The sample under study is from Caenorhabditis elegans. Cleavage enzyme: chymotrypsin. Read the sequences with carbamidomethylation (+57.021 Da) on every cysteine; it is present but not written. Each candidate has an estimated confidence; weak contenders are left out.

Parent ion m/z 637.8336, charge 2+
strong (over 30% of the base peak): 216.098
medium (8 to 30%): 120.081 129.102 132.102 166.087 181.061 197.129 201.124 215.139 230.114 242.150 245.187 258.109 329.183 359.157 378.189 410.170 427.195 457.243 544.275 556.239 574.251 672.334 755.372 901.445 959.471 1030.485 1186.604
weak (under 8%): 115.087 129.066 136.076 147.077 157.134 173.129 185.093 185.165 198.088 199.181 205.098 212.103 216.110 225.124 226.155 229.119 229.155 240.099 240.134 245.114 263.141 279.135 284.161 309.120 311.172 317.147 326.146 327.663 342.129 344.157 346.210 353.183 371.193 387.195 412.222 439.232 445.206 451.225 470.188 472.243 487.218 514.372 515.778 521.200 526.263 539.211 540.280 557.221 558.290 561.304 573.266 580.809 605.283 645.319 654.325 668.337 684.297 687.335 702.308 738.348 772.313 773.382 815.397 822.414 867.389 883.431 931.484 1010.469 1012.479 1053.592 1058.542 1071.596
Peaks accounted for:
132.10: y1 +L
245.19: y2 +I
216.10: b2 +SQ
329.18: b3 +I
457.24: b4 +Q
544.28: b5 +S
672.33: b6 +Q
773.38: b7 +T
901.45: b8 +Q
1030.49: b9 +E
198.09: b2-H2O
311.17: b3-H2O
439.23: b4-H2O
526.26: b5-H2O
654.33: b6-H2O
755.37: b7-H2O
883.43: b8-H2O
1012.48: b9-H2O
317.15: internal SQT
326.15: internal QSQ-H2O
344.16: internal QSQ
353.18: internal QEI-H2O
359.16: internal TQE
371.19: internal QEI
445.21: internal QSQT
472.24: internal TQEI
487.22: internal QTQE
Peptide matches: {"SQIQSQTQEIL": "very strong, 99%"}
Formula: C53H91N15O21
Precursor mass error: +1.0 ppm
Share of listed intensity explained: 41%
Bond coverage: 9 of 10
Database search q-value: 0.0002
From protein: Membrane transporter protein (CELE_W03D8.9, O45006)
Position in protein: 89-99
Observed mass: 1273.653 Da